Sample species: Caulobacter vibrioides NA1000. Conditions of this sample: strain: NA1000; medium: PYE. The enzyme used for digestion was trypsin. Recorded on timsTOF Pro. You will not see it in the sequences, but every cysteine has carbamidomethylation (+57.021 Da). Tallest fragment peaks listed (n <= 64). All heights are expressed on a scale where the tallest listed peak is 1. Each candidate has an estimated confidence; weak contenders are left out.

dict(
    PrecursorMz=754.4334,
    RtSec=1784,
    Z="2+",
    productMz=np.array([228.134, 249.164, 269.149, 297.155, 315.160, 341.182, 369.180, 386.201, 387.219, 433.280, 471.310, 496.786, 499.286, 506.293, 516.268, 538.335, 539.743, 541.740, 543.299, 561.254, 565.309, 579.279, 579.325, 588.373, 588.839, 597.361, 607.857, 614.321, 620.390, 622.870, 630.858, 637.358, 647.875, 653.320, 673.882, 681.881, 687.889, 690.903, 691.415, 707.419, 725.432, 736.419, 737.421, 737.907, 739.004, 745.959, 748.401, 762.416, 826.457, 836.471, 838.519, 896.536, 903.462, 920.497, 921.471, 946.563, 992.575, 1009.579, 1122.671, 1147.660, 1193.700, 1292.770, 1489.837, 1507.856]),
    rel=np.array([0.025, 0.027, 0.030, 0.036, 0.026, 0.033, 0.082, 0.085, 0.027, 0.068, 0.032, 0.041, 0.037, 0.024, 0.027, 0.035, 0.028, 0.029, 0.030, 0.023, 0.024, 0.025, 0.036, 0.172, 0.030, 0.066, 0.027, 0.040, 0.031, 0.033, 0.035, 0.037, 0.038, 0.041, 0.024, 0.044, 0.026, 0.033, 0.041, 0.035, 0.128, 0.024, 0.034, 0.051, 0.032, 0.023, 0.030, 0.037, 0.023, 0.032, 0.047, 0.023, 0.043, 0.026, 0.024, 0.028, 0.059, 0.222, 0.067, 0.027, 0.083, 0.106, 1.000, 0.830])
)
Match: QSVAINGIHGVALTK 99%
Formula: C66H114N20O20
Calculated mass: 1506.8518 Da
Explained intensity: 49%
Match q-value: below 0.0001
Protein's organism: Caulobacter vibrioides
Measured neutral mass: 1506.852 Da
Labelled peaks:
ion	m/z
int GVA	228.134
b3-H2O	297.155
b4-NH3	369.180
b4	386.201
y10-NH3++	496.786
b5	499.286
b12-H2O++	565.309
y6	588.373
y12-NH3++	588.839
y12++	597.361
b13++	630.858
b7-NH3	653.320
y7-H2O	707.419
y7	725.432
y8	838.519
b9-NH3	903.462
b9	920.497
y10	1009.579
y11	1122.671
y12	1193.700
y13	1292.770
precursor	1507.856